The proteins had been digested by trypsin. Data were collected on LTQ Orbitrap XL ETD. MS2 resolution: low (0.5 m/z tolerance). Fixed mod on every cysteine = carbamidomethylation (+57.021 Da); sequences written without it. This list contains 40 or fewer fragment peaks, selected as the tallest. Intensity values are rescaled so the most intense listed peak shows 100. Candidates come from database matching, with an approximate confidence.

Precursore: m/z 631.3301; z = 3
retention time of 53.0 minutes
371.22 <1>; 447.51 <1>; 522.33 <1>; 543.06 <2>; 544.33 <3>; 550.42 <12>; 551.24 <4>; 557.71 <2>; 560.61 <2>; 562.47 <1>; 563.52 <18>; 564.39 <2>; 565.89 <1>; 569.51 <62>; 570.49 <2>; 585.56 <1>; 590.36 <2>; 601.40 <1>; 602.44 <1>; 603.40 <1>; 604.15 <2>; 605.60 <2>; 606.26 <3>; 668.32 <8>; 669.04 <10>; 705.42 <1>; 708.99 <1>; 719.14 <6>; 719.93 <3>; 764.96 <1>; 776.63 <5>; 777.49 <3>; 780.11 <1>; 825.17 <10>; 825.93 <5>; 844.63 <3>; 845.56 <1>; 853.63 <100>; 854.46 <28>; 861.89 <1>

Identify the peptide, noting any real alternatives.
SVGPDTPISVIHEINADK
Probability: 0.99

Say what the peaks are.
y10^2+ 563.52, y12^2+ 668.32, y13^2+ 719.14, y14^2+ 776.63, y15^2+ 825.17, y15^3+ 550.42, y16^2+ 853.63, y16^3+ 569.51, y16-H2O^2+ 844.63

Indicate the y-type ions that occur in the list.
y10, y12, y13, y14, y15 and y16.

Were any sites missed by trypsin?
No, none.

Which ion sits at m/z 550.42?
m/z 550.42 is y15^3+: the last 15 residues (PDTPISVIHEINADK), charge 3+.